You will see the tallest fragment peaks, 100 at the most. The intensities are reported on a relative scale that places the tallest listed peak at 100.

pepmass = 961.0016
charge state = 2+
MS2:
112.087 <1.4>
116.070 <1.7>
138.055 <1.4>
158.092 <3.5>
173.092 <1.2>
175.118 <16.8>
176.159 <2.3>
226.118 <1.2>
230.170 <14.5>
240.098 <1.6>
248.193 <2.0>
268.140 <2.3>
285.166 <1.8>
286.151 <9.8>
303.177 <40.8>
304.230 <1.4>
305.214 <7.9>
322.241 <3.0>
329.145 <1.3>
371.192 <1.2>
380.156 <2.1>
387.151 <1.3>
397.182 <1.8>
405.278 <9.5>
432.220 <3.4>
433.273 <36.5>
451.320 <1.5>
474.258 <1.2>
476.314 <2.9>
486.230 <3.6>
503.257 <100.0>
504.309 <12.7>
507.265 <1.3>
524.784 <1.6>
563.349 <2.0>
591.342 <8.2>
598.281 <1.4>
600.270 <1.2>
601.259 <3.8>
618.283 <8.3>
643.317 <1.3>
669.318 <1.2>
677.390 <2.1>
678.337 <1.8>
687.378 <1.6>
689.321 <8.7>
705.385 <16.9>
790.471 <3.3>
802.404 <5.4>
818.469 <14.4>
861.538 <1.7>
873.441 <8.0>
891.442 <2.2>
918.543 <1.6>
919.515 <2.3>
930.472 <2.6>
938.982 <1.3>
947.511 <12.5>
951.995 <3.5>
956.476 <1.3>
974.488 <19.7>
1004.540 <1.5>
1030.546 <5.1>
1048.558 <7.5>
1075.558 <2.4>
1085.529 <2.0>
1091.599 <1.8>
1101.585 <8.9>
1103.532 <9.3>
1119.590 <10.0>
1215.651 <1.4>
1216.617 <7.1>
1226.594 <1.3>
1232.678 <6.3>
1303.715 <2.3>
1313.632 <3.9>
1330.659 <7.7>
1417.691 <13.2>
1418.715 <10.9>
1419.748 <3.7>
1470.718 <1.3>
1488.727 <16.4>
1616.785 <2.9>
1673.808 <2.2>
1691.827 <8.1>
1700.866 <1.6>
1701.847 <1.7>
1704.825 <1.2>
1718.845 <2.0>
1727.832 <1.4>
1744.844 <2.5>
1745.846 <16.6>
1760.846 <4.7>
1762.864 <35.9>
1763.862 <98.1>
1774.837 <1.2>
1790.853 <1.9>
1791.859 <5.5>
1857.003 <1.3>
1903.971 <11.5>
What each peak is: 175.12 (y1 +R) | 303.18 (y2 +Q) | 432.22 (y3 +E) | 503.26 (y4 +A) | 618.28 (y5 +D) | 689.32 (y6 +A) | 802.40 (y7 +I) | 873.44 (y8 +A) | 974.49 (y9 +T) | 1103.53 (y10 +E) | 1216.62 (y11 +L) | 1330.66 (y12 +N) | 1417.69 (y13 +S) | 1488.73 (y14 +A) | 433.27 (b1 +(tmtpro)-Q) | 504.31 (b2 +A) | 591.34 (b3 +S) | 705.39 (b4 +N) | 818.47 (b5 +L) | 947.51 (b6 +E) | 1048.56 (b7 +T) | 1119.59 (b8 +A) | 1232.68 (b9 +I) | 1303.72 (b10 +A) | 158.09 (y1-NH3) | 285.17 (y2-H2O) | 286.15 (y2-NH3) | 486.23 (y4-NH3) | 600.27 (y5-H2O) | 601.26 (y5-NH3) | 956.48 (y9-H2O) | 1085.53 (y10-H2O) | 1313.63 (y12-NH3) | 1470.72 (y14-H2O) | 687.38 (b4-H2O) | 1030.55 (b7-H2O) | 1101.59 (b8-H2O) | 1215.65 (b9-NH3) | 405.28 (a1) | 476.31 (a2) | 563.35 (a3) | 677.39 (a4) | 790.47 (a5) | 919.52 (a6) | 1091.60 (a8) | 952.00 (prec-H2O²⁺) | 173.09 (TA internal) | 329.15 (AEQ internal) | 371.19 (AIAD internal) | 387.15 (ADAE internal) | 112.09 (immonium R-NH3) | 305.21 (tag ion)
Possible peptides:
1. (tmtpro)-QASNLETAIADAEQR (confidence 0.99)
Chemical formula: C73[13C]7H134N22[15N]2O30; Monoisotopic mass: 1919.9873 Da; Cleavages seen: 14 of 14; Species: Mus musculus; Residues whose order the peaks leave open: none

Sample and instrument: The material is from Mus musculus. Conditions of this sample: strain: C57BL/6J; genotype: wild type; mixed in run: ages 6, 15, 24 and 30 months. Cleaved with trypsin. What were the spectra measured on? Orbitrap Fusion Lumos.